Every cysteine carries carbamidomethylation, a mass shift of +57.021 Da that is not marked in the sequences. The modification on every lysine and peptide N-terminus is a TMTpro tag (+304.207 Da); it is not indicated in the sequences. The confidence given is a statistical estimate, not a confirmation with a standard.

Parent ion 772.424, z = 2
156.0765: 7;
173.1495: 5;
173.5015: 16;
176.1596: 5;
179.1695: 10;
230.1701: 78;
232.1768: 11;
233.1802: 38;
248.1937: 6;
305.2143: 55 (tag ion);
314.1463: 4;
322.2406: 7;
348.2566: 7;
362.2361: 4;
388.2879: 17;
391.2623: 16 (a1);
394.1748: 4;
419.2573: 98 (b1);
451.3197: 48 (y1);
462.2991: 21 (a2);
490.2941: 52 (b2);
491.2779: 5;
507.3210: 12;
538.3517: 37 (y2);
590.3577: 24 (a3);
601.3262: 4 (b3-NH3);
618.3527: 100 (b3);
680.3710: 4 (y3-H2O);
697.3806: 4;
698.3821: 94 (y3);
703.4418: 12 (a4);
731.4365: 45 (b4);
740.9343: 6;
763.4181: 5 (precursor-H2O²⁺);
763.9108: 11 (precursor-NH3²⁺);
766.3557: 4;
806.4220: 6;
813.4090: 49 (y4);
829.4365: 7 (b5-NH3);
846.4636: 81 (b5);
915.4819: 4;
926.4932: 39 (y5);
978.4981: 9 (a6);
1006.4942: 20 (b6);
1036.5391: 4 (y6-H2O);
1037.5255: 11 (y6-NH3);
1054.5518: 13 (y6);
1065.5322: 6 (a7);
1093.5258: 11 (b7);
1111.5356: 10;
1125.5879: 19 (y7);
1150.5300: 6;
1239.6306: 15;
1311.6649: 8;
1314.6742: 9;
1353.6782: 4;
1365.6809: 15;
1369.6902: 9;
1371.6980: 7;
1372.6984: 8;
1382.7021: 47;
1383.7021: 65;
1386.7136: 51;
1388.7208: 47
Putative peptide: NAQLDCSK
Probability correct: 99%
Other contenders: none found
Share of listed intensity explained: 62%; Bond coverage: 7 of 7; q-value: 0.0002; From protein: Methionine adenosyltransferase 2 subunit beta (Mat2b, Q5U2R0); Position in protein: 292-299; Protein's organism: Rattus norvegicus; Neutral mass: 1542.833 Da; Residues whose order the peaks leave open: none

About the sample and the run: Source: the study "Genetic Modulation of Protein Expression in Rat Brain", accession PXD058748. The material is from Rattus norvegicus. Recorded for this sample: material: whole brain. The protein sample was treated with trypsin for digestion. Precursors were fragmented using HCD; instrument: Orbitrap Fusion.